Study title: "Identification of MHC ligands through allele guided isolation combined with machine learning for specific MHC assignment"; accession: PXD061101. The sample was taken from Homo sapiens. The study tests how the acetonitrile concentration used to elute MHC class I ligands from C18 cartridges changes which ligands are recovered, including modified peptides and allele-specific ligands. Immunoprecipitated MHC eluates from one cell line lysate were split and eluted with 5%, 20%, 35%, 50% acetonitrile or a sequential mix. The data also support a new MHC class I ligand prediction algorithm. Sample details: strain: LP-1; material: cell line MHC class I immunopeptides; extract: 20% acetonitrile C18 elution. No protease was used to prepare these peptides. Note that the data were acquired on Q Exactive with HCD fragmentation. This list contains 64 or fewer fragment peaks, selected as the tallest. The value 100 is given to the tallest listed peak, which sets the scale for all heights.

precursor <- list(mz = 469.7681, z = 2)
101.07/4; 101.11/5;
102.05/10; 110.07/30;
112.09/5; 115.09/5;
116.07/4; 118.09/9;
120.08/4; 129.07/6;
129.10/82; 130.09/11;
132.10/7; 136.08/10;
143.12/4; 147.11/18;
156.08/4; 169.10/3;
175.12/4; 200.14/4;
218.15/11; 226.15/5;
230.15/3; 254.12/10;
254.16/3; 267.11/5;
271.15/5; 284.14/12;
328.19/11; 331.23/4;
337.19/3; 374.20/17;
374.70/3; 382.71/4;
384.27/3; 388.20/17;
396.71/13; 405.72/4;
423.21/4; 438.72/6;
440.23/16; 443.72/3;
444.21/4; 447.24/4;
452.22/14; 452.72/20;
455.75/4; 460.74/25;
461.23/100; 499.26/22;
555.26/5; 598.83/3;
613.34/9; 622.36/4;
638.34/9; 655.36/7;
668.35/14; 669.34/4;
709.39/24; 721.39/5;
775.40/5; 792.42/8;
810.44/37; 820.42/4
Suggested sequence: KTSSGFLAK
Assignment confidence: probable
Alternative assignments: KTSEFKAK (unlikely)
Formula: C42H71N11O13
Calculated monoisotopic mass: 937.5233 Da
Error: -1.7 ppm
Matched intensity: 50%
Backbone bonds with an ion: 7 of 8
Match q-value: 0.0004
Taxon: Homo sapiens
Measured neutral mass: 937.522 Da
Interpreted peaks (first sequence):
101.11	a1
120.08	immonium F
129.10	y1-H2O
130.09	y1-NH3
147.11	y1
200.14	y2-H2O
218.15	y2
230.15	b2
331.23	y3
388.20	b8-NH3²⁺
396.71	b8²⁺
405.72	y8²⁺
444.21	b5-NH3
461.23	b5
622.36	y6
709.39	y7
721.39	b7
775.40	b8-NH3
792.42	b8
810.44	y8